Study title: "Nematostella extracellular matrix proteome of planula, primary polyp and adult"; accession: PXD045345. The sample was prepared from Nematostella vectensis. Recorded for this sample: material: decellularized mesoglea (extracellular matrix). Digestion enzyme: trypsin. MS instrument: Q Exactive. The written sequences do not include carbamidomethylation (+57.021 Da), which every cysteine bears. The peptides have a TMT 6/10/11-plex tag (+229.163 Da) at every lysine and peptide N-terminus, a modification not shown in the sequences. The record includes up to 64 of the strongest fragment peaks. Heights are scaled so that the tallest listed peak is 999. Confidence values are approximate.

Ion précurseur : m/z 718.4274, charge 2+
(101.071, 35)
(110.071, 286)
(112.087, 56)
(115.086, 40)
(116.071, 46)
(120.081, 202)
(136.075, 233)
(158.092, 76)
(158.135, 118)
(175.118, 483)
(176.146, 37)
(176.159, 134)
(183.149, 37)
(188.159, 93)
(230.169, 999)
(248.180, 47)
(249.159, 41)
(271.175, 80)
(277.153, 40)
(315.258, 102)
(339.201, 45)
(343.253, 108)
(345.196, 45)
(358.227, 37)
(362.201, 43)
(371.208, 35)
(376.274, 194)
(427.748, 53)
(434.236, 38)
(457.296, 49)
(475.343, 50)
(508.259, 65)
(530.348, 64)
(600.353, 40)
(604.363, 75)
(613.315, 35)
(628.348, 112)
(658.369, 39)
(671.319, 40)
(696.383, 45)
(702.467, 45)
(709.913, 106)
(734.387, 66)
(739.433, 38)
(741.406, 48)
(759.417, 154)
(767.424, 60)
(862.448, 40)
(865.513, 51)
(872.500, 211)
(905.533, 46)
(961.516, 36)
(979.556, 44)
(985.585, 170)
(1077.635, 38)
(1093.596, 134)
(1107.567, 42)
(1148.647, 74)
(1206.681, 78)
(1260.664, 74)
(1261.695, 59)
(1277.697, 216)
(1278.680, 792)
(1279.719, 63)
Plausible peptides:
1) LNNSTILYLR	99%
Mods: only the fixed ones
Formula: C62[13C]4H111N16[15N]O18
Mass error: +0.3 ppm
Bonds covered: 9 of 9
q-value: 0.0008
Protein match: Ras-related GTP-binding protein (NEMVEDRAFT_v1g170833, A7SI02)
Location: 299-308
Neutral mass: 1434.840 Da
Residues the ladder does not order: none
Ion assignments: 112.087 [immonium R-NH3], 136.075 [immonium Y], 158.092 [y1-NH3], 175.118 [y1], 230.169 [cleaved tag], 271.175 [y2-NH3], 315.258 [a1], 343.253 [b1], 434.236 [y3-NH3], 457.296 [b2], 658.369 [b4], 709.913 [precursor-NH3++], 741.406 [b5-H2O], 759.417 [b5], 865.513 [y7], 872.500 [b6], 979.556 [y8], 985.585 [b7], 1093.596 [y9], 1148.647 [b8]